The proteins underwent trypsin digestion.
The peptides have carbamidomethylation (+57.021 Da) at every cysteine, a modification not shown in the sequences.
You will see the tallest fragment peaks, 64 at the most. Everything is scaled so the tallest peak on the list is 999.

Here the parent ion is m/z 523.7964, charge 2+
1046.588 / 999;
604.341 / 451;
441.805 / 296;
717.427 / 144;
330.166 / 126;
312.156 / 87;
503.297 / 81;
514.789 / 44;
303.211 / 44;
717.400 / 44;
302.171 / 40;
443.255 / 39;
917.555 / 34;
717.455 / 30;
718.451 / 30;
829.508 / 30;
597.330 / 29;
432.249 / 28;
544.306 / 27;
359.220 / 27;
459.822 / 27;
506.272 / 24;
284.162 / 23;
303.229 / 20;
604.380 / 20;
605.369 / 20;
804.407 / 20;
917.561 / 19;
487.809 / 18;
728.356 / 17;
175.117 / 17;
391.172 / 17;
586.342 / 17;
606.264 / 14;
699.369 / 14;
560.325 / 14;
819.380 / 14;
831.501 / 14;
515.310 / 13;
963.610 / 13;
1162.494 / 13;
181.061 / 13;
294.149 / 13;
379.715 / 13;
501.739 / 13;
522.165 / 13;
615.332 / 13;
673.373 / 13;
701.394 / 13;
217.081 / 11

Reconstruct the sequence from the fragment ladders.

The precursor at m/z 523.7964 with charge 2+ has a neutral mass of 1045.578 Da.

Stepping through the y ions from the C-terminus, beginning from water plus a proton (19.018):
y1 175.117: +156.099 = R
y2 303.211: +128.094 = K
y3 432.249: +129.038 = E
y4 503.297: +71.048 = A
y5 604.341: +101.044 = T
y6 717.427: +113.086 = L/I
y8 917.555: +200.128 = a gap consistent with L/I + S, or T + V
Last y -> MH+ (whole peptide): 129.03 = maybe E

b series, read from the N-terminus, starting from a proton (1.007):
b2 217.081: +216.074 = a gap consistent with D + T, or E + S
b3 330.166: +113.085 = L/I
b4 443.255: +113.089 = L/I
b5 544.306: +101.051 = T
b6 615.332: +71.026 = A
Subtract the last b ion from the whole peptide (MH+, less water): 413.24 = a gap, left open

Between the cleavages of b 217.081 and y 917.555, by the precursor mass: 87.04 = S

Result: <129.03>SLLTAEKR, incomplete where a mass is shown. L is written for L/I.

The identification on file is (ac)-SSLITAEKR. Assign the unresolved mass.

129.03 = (ac)-S (calculated 129.043)
The peptide's calculated mass is 1045.577 Da.

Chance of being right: 99%
Peak identities: 175.117 y1+; 217.081 b2+; 302.171 a3+; 303.211 y2+; 312.156 b3-H2O+; 330.166 b3+; 359.220 y6++; 432.249 y3+; 443.255 b4+; 503.297 y4+; 514.789 prec-H2O++; 544.306 b5+; 586.342 y5-H2O+; 597.330 b6-H2O+; 604.341 y5+; 615.332 b6+; 717.427 y6+; 917.555 y8+; 1046.588 prec+